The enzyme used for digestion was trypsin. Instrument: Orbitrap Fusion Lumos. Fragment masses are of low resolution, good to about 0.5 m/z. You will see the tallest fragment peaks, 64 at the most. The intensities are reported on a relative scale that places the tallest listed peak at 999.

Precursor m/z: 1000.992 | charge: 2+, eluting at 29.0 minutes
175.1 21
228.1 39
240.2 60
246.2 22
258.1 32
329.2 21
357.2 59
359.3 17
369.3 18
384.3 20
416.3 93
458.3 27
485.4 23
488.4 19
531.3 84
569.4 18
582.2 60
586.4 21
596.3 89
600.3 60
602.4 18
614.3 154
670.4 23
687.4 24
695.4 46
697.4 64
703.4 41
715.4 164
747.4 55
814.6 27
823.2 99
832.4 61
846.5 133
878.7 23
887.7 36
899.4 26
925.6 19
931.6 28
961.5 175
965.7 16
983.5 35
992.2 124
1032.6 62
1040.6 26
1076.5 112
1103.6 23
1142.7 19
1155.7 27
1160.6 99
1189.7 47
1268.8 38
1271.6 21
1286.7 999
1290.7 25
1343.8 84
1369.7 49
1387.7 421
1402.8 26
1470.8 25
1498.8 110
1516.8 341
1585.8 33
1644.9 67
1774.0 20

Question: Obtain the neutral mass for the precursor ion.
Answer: 1999.969 Da, where the mass equals 2 times (m/z − 1.00728).

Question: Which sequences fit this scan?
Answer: AGVEKETPIDDVTDDQLR, probability 0.99

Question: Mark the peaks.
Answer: 175.1 is y1; 416.3 is y3; 531.3 is y4; 747.4 is y6; 846.5 is y7; 961.5 is y8; 1076.5 is y9; 1189.7 is y10; 1286.7 is y11; 1387.7 is y12; 1516.8 is y13; 1644.9 is y14; 823.2 is y14²⁺; 887.7 is y15²⁺; 228.1 is b3; 357.2 is b4; 485.4 is b5; 614.3 is b6; 715.4 is b7; 925.6 is b9; 1040.6 is b10; 1155.7 is b11; 1470.8 is b14; 1585.8 is b15; 1268.8 is y11-H2O; 1369.7 is y12-H2O; 1498.8 is y13-H2O; 596.3 is b6-H2O; 697.4 is b7-H2O; 329.2 is a4; 586.4 is a6; 687.4 is a7; 992.2 is precursor-H2O²⁺

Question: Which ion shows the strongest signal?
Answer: m/z 1286.7 is identified as y11, representing the last 11 residues (PIDDVTDDQLR), charge 1+.